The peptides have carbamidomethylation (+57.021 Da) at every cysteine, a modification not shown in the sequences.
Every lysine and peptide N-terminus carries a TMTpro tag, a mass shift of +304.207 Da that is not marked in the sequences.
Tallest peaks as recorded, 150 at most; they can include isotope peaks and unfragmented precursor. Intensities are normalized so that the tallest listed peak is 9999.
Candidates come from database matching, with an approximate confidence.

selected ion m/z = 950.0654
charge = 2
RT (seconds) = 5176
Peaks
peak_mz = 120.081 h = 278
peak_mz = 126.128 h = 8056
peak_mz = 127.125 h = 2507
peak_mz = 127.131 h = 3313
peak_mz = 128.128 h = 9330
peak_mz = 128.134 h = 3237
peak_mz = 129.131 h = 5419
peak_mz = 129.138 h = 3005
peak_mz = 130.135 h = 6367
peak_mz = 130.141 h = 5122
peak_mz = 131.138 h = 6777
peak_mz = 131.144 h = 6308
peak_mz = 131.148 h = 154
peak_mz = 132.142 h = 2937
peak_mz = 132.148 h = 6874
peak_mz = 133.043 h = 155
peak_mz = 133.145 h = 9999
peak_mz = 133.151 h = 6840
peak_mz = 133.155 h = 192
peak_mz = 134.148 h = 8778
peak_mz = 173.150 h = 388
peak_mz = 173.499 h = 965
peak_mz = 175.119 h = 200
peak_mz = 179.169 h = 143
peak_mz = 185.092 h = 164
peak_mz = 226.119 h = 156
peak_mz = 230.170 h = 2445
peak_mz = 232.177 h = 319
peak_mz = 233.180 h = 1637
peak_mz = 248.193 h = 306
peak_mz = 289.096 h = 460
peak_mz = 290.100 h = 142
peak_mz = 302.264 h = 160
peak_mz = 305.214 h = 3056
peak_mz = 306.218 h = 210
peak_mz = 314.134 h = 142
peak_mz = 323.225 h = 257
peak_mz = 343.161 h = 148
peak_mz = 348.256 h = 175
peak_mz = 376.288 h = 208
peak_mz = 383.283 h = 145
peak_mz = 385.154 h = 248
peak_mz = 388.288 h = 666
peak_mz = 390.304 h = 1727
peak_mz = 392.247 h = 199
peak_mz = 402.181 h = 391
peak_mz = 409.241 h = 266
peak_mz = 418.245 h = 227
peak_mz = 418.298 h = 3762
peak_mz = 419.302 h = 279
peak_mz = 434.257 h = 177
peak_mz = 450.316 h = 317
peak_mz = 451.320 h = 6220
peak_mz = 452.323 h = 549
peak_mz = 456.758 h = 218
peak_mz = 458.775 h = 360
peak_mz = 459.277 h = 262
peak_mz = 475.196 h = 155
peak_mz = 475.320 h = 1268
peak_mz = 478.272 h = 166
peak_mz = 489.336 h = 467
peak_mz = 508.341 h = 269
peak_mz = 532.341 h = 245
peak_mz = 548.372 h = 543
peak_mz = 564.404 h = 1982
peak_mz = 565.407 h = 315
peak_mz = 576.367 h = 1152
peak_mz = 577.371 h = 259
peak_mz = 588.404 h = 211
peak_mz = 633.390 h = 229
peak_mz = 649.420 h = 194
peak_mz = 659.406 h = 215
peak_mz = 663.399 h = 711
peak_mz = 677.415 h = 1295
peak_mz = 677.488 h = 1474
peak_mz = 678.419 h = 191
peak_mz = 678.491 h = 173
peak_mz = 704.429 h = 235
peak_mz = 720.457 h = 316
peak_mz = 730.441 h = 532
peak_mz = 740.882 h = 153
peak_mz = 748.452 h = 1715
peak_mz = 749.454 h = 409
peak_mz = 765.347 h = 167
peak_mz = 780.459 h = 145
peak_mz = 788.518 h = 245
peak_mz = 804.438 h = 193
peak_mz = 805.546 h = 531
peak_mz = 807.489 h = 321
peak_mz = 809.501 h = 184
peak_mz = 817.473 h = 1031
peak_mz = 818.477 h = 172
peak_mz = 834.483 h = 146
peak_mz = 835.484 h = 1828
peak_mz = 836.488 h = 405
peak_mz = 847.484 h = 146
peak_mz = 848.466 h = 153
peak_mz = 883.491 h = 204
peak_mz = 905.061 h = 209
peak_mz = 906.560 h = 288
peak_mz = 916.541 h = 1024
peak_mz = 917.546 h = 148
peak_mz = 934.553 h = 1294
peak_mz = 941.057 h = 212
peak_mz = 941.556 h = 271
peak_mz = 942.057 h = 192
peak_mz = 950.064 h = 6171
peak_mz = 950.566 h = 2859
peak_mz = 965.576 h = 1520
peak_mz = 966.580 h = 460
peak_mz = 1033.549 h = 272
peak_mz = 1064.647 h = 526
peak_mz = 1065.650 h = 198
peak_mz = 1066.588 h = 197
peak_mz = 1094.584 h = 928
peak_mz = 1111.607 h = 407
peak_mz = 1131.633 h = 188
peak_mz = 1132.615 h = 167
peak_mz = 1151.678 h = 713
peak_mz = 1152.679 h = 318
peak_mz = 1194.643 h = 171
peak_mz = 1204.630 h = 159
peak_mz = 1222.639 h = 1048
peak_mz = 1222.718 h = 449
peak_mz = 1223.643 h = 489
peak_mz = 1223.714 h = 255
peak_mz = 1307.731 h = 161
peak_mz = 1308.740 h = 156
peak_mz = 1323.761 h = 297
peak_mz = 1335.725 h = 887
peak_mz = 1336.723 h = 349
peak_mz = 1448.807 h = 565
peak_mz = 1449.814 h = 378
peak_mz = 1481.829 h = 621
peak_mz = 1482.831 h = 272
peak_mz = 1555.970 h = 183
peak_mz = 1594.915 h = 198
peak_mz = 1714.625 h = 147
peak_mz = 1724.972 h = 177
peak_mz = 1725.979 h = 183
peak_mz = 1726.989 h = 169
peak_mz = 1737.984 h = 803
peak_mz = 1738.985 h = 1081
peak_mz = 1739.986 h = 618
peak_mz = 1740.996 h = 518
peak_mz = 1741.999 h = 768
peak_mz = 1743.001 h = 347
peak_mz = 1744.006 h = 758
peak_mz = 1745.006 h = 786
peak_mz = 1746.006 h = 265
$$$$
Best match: LGTTASVCQLLK (confidence 99%)
Calculated mass: 1898.1156 Da
Precursor error: +0.3 ppm
Intensity explained: 87%
From protein: EMAP like 2 (Eml2, A0A8L2QPN8)
Observed mass: 1898.116 Da
Matched peaks: 126.128 [tag reporter] | 127.125 [tag reporter] | 127.131 [tag reporter] | 128.128 [tag reporter] | 128.134 [tag reporter] | 129.131 [tag reporter] | 129.138 [tag reporter] | 130.135 [tag reporter] | 130.141 [tag reporter] | 131.138 [tag reporter] | 131.144 [tag reporter] | 131.148 [tag reporter] | 132.142 [tag reporter] | 132.148 [tag reporter] | 133.043 [imm. C(cam)] | 133.145 [tag reporter] | 133.151 [tag reporter] | 133.155 [tag reporter] | 134.148 [tag reporter] | 289.096 [internal-CQ] | 290.100 [internal-CQ 13C] | 305.214 [whole tag] | 306.218 [whole tag 13C] | 390.304 [a(1)] | 402.181 [internal-CQL] | 418.298 [b(1)] | 419.302 [b(1) 13C] | 451.320 [y(1)] | 452.323 [y(1) 13C] | 475.196 [internal-SVCQ] | 475.320 [b(2)] | 548.372 [a(3)] | 564.404 [y(2)] | 565.407 [y(2) 13C] | 576.367 [b(3)] | 577.371 [b(3) 13C] | 649.420 [a(4)] | 659.406 [b(4)-H2O] | 677.415 [b(4)] | 677.488 [y(3)] | 678.419 [b(4) 13C] | 678.491 [y(3) 13C] | 720.457 [a(5)] | 730.441 [b(5)-H2O] | 748.452 [b(5)] | 749.454 [b(5) 13C] | 788.518 [y(4)-NH3] | 805.546 [y(4)] | 807.489 [a(6)] | 817.473 [b(6)-H2O] | 818.477 [b(6)-H2O 13C] | 835.484 [b(6)] | 836.488 [b(6) 13C] | 906.560 [a(7)] | 916.541 [b(7)-H2O] | 917.546 [b(7)-H2O 13C] | 934.553 [b(7)] | 941.057 [parent-H2O(2+)] | 941.556 [parent-NH3(2+)] | 942.057 [parent-NH3(2+) 13C] | 950.064 [parent(2+)] | 950.566 [parent(2+) 13C] | 965.576 [y(5)] | 966.580 [y(5) 13C] | 1064.647 [y(6)] | 1065.650 [y(6) 13C] | 1066.588 [a(8)] | 1094.584 [b(8)] | 1151.678 [y(7)] | 1152.679 [y(7) 13C] | 1194.643 [a(9)] | 1204.630 [b(9)-H2O] | 1222.639 [b(9)] | 1222.718 [y(8)] | 1223.643 [b(9) 13C] | 1223.714 [y(8) 13C] | 1307.731 [a(10)] | 1308.740 [a(10) 13C] | 1323.761 [y(9)] | 1335.725 [b(10)] | 1336.723 [b(10) 13C] | 1448.807 [b(11)] | 1449.814 [b(11) 13C] | 1481.829 [y(11)] | 1482.831 [y(11) 13C]

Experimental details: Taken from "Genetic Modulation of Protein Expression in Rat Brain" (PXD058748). The analysed material came from Rattus norvegicus. Sample conditions: material: whole brain. The proteins were cleaved with trypsin. Fragmentation: HCD; instrument: Orbitrap Fusion.